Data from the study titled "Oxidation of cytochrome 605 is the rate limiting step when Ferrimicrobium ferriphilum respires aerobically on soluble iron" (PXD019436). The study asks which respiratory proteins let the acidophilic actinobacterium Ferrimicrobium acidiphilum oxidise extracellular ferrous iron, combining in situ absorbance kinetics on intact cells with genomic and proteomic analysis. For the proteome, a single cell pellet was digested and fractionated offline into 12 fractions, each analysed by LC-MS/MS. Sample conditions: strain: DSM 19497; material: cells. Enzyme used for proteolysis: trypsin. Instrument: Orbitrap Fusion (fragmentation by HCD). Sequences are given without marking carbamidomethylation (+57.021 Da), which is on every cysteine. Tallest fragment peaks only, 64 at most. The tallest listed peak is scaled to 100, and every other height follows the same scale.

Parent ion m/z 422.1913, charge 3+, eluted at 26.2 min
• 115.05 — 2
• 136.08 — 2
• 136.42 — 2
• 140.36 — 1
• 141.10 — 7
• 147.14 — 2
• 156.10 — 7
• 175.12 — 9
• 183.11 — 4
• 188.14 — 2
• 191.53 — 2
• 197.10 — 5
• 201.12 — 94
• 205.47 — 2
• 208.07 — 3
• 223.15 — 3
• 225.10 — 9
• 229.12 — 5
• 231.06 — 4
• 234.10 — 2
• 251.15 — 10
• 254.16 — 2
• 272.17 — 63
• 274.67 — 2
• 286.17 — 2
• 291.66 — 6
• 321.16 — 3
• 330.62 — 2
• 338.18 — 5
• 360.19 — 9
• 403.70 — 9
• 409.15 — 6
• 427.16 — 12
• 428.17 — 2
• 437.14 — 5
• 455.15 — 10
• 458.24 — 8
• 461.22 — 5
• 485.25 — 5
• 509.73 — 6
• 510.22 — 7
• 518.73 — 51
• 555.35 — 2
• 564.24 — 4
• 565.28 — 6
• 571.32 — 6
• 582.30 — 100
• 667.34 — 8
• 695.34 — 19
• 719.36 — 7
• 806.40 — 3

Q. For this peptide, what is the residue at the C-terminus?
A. R, arginine.

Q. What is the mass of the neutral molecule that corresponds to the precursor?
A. With 1.00728 as the proton mass, (m/z − 1.00728) × 3 = 1263.552 Da.

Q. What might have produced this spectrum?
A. DIDDSHPFYR (very high, 99%)

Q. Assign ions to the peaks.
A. y1 at 175.12; y2 at 338.18; y3 at 485.25; y4 at 582.30; y4++ at 291.66; y5 at 719.36; y5++ at 360.19; y6 at 806.40; y6++ at 403.70; y7++ at 461.22; y8++ at 518.73; b2 at 229.12; y2-NH3 at 321.16; y4-NH3 at 565.28; y8-H2O++ at 509.73; a2 at 201.12; internal SH-CO at 197.10; internal SH at 225.10; internal DD at 231.06; internal DDSH at 455.15; immonium Y at 136.08; y8-H2O++ isotope at 510.22

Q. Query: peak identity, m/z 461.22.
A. That peak, m/z 461.22, is y7++: the last 7 residues (DSHPFYR), charge 2+.

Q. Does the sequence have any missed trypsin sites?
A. No missed sites.